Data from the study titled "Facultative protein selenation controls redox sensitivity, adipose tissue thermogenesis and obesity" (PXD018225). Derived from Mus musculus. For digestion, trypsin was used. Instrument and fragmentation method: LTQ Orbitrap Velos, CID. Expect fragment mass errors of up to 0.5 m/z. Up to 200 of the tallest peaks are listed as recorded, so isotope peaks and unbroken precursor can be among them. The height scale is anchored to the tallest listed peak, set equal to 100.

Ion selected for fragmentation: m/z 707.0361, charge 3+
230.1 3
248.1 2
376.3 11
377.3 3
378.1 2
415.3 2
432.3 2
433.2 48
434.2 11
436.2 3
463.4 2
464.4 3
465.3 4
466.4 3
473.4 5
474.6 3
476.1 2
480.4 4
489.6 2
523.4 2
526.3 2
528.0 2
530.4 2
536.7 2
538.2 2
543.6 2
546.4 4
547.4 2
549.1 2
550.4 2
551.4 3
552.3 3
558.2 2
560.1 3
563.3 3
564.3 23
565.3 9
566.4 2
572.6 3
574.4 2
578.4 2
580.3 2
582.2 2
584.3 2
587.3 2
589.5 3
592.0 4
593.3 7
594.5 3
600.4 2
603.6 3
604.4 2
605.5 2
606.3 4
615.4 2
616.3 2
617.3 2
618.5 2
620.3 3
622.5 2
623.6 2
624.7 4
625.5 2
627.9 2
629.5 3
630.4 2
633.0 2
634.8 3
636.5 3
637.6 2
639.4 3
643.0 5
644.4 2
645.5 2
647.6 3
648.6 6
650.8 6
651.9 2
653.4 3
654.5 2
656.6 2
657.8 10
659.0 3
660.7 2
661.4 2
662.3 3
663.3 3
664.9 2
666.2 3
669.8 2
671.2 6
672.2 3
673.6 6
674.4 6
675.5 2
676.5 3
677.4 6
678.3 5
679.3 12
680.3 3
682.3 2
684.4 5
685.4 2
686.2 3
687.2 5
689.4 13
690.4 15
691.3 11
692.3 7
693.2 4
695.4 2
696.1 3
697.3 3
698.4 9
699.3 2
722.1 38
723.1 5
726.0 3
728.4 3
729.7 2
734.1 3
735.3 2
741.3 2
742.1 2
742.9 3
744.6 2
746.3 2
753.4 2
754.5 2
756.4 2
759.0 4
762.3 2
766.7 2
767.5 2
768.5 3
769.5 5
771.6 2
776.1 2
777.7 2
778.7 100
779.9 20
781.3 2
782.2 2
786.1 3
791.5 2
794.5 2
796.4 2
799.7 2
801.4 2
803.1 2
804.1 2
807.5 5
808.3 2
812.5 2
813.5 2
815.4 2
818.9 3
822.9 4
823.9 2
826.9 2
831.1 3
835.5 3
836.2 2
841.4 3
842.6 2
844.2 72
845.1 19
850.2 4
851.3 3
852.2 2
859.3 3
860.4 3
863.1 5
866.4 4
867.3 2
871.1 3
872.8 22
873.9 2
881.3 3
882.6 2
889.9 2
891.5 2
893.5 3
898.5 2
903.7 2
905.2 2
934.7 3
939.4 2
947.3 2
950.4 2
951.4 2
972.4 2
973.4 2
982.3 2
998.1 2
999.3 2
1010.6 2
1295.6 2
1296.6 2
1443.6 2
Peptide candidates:
1. [TMT6plex]-LDMTPYTEDFLMGK[TMT6plex] (prob. 90%)
Formula: C90[13C]8H153N17[15N]2O28S2
Calculated mass: 2118.0783 Da
Matched intensity: 40%
Precursor neutral mass: 2118.086 Da
Fragment matches: 376.3: y_1, 377.3: y_1 isotope, 433.2: y_2, 434.2: y_2 isotope, 564.3: y_3, 565.3: y_3 isotope, 657.8: y_9-H2O++, 677.4: y_4, 690.4: b_4, 722.1: b_10++, 778.7: b_11++, 844.2: b_12++, 872.8: b_13++